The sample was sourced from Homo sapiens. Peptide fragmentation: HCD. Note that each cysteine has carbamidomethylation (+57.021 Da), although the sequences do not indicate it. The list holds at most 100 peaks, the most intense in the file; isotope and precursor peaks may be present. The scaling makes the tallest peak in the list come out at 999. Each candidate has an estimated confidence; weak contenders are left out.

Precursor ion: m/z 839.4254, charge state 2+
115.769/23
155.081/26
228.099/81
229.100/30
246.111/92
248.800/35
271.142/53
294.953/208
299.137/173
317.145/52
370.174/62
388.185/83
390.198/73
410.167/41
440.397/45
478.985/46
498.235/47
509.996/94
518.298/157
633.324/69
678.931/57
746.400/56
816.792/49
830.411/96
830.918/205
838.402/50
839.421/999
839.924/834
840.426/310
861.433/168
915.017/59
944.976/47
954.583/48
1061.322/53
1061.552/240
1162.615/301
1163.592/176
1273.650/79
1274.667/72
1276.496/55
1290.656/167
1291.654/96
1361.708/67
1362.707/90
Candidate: SGTAAQTSLDIDKNEK
Match confidence: 0.99
Lower-ranked matches: none close
Modifications: none
Elemental formula: C68H116N20O29
Monoisotopic mass: 1676.8217 Da
Backbone bonds with an ion: 10 of 15
Observed mass: 1676.836 Da
Order taken from the database: S1-T3, S8-L9, N14-K16
Fragment annotation: 390.198 y3+, 518.298 y4+, 633.324 y5+, 746.400 y6+, 861.433 y7+, 1061.552 y9+, 1162.615 y10+, 1290.656 y11+, 1361.708 y12+, 246.111 b3+, 317.145 b4+, 388.185 b5+, 1273.650 y11-NH3+, 228.099 b3-H2O+, 299.137 b4-H2O+, 370.174 b5-H2O+, 498.235 b6-H2O+, 830.411 p-H2O++, 830.918 p-NH3++, 839.421 p++, 271.142 internal AAQ, 839.924 p++ iso1, 840.426 p++ iso2, 1291.654 y11+ iso1, 1362.707 y12+ iso1